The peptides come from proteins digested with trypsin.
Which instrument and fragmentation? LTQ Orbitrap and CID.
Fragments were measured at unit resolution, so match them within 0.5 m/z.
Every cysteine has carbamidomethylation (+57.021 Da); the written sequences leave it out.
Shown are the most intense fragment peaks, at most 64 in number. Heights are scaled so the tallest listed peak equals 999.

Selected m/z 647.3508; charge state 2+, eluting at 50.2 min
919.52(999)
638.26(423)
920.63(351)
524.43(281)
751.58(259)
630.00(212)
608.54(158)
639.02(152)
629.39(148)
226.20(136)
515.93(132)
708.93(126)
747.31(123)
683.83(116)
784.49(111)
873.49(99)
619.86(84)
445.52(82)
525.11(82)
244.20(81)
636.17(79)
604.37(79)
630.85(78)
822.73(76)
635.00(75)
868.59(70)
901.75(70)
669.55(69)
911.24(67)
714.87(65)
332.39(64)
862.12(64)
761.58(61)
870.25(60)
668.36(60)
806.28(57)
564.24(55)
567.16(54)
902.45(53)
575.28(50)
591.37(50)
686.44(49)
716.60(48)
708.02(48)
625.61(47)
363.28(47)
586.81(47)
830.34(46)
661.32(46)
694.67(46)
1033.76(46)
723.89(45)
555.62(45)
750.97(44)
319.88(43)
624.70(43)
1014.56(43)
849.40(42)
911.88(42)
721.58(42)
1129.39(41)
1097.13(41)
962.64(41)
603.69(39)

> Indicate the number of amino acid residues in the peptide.
11 residues in total.

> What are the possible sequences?
MDKPTLYIANK
Est. probability: 99%

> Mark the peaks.
y2-NH3 at 244.20, y3 at 332.39, y4 at 445.52, y9^2 at 524.43, y5 at 608.54, precursor-H2O^2 at 638.26, b6-NH3 at 669.55, b6 at 686.44, y6 at 721.58, y7 at 822.73, y8-H2O at 901.75, y8 at 919.52, y8 isotope at 920.63, b8 at 962.64, b9 at 1033.76

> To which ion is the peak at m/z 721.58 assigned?
The identity of the m/z 721.58 peak is y6: the last 6 residues (LYIANK), charge 1+.